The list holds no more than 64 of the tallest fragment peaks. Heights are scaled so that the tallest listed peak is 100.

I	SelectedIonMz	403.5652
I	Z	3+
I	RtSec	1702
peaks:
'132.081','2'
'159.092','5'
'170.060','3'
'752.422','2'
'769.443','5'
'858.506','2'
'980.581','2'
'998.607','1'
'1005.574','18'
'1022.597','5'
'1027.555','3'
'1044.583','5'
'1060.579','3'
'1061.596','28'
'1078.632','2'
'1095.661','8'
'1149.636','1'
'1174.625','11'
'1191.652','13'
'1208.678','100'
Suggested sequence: WPRPPPRRF
Assignment confidence: probable, 90%
Modified residues: none
Monoisotopic mass: 1207.6727 Da
Precursor mass error: +0.9 ppm
Share of listed intensity explained: 62%
Bonds covered: 2 of 8
Taxon: Homo sapiens
Measured neutral mass: 1207.674 Da
Residues whose order the peaks leave open: P2-R3, P4-F9
Assigned peaks: 159.092 -> imm. W, 752.422 -> y6-NH3, 769.443 -> y6, 1005.574 -> y8-NH3, 1022.597 -> y8, 1208.678 -> p

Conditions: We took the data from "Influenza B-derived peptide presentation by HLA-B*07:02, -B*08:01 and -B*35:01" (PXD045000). The material is from Homo sapiens. The workflow contained no protease digestion step. Note that the instrument was Q Exactive.